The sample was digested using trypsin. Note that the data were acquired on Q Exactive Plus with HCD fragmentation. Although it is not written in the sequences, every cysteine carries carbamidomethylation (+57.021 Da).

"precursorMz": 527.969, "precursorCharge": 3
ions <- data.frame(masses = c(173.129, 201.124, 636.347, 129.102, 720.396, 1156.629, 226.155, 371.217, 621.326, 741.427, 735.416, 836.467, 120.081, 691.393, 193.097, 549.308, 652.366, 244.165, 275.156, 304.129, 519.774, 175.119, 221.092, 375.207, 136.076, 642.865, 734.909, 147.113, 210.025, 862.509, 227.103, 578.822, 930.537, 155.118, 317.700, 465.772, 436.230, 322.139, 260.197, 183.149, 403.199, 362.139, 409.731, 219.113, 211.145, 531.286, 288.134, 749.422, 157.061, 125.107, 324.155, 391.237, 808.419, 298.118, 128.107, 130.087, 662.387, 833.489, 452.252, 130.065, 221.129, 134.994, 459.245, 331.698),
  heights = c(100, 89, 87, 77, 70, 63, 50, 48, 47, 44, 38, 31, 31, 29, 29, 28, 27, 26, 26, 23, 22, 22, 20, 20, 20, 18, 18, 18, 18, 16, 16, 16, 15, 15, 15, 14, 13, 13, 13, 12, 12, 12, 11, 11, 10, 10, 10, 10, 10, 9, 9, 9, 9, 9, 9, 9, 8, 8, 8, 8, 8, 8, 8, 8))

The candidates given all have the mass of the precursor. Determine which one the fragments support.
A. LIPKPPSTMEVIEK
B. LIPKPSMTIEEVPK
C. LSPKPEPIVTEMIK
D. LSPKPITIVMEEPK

Answer C: LSPKPEPIVTEMIK. Count of matched b and y ions: 2 for A, 3 for B, 17 for C and 8 for D.

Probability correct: 99%
Peak identities:
y1-H2O 129.102
y1-NH3 130.087
y1 147.113
a2 173.129
int. PI-CO 183.149
b2 201.124
int. PI 211.145
int. PK 226.155
int. PE 227.103
y2 260.197
int. PEP 324.155
int. TEM 362.139
y3 391.237
int. PKPE 452.252
y8²⁺ 465.772
int. PKPEP 549.308
y10²⁺ 578.822
y5 621.326
y11²⁺ 642.865
b6 652.366
int. PKPEPI 662.387
y12²⁺ 691.393
y6 720.396
y13²⁺ 734.909
b7 749.422
y7 833.489
b8 862.509
y8 930.537
y10 1156.629